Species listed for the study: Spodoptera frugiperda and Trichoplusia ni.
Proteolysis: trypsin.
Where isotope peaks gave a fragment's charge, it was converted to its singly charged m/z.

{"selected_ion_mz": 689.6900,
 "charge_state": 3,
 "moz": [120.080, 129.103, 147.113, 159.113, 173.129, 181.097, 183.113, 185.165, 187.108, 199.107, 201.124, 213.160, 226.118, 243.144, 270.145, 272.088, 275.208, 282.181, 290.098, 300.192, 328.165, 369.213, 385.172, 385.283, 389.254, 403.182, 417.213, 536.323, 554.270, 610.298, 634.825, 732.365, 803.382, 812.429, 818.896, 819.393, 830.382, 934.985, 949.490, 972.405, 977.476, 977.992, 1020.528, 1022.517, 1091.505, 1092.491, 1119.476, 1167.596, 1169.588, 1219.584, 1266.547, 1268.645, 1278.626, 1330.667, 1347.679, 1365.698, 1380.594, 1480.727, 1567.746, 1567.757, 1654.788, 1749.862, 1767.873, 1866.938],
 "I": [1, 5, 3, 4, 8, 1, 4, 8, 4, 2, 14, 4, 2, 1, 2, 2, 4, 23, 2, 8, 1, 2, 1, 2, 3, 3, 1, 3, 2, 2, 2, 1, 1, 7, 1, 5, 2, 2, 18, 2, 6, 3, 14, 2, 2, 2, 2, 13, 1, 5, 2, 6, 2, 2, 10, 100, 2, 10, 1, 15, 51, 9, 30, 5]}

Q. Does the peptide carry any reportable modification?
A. No modifications to list.

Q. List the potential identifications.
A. LSVLSSDPTFAHEFFNKK [confident]

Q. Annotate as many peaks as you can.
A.
m/z 120.080: Imm-F
m/z 129.103: y1-H2O
m/z 147.113: y1
m/z 159.113: int SV-CO
m/z 173.129: a2
m/z 181.097: int PT-H2O
m/z 183.113: b2-H2O
m/z 185.165: int VL-CO
m/z 187.108: int SV
m/z 199.107: int PT
m/z 201.124: b2
m/z 213.160: int VL
m/z 243.144: int NK
m/z 272.088: int SSD-H2O
m/z 275.208: y2
m/z 282.181: b3-H2O
m/z 290.098: int SSD
m/z 300.192: b3
m/z 389.254: y3
m/z 403.182: int LSSD
m/z 417.213: int PTFA
m/z 536.323: y4
m/z 554.270: int PTFAH
m/z 634.825: y10^2+
m/z 812.429: y6
m/z 818.896: y14-H2O^2+
m/z 949.490: y7
m/z 1020.528: y8
m/z 1167.596: y9
m/z 1268.645: y10
m/z 1347.679: y11-H2O
m/z 1365.698: y11
m/z 1480.727: y12
m/z 1567.757: y13
m/z 1654.788: y14
m/z 1749.862: y15-H2O
m/z 1767.873: y15
m/z 1866.938: y16

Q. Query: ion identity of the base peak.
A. At m/z 1365.698 the ion is y11, which denotes the last 11 residues (PTFAHEFFNKK), charge 1+.

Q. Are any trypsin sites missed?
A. 1 left uncut: after K17.